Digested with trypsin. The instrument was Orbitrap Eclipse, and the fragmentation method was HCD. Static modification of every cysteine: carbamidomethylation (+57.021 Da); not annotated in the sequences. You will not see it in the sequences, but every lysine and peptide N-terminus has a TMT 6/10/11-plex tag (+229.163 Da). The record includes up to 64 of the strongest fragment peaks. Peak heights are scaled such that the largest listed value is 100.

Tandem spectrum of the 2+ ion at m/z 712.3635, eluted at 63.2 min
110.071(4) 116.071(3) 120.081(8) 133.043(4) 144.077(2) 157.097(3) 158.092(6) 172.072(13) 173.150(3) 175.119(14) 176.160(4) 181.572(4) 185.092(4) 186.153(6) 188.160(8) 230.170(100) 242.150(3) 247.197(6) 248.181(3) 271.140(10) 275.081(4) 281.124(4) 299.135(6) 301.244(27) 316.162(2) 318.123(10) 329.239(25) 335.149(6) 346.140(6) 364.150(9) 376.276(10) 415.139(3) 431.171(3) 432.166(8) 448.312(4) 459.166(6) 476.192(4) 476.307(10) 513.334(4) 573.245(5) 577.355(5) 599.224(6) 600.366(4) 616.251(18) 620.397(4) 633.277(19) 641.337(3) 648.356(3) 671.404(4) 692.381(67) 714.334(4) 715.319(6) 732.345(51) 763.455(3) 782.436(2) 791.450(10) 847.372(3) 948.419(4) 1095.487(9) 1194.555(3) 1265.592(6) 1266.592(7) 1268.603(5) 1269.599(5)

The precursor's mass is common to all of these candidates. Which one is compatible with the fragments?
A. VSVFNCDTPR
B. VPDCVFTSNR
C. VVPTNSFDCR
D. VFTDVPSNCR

D: VFTDVPSNCR. For the b and y ions, the match counts are 3 for A, 3 for B, 4 for C and 12 for D.

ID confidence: 99%
Fragment assignments: [(120.08, "Imm-F"), (133.04, "Imm-C(cam)"), (157.10, "internal PS-CO"), (158.09, "y(1)-NH3"), (175.12, "y(1)"), (185.09, "internal PS"), (230.17, "whole tag"), (275.08, "internal NC"), (281.12, "internal PSN-H2O"), (299.14, "internal PSN"), (301.24, "a(1)"), (318.12, "y(2)-NH3"), (329.24, "b(1)"), (335.15, "y(2)"), (346.14, "internal FTD-H2O"), (364.15, "internal FTD"), (432.17, "y(3)-NH3"), (448.31, "a(2)"), (459.17, "internal PSNC"), (476.31, "b(2)"), (577.36, "b(3)"), (616.25, "y(5)-NH3"), (633.28, "y(5)"), (692.38, "b(4)"), (714.33, "y(6)-H2O"), (715.32, "y(6)-NH3"), (732.35, "y(6)"), (763.46, "a(5)"), (791.45, "b(5)"), (847.37, "y(7)"), (948.42, "y(8)"), (1095.49, "y(9)")]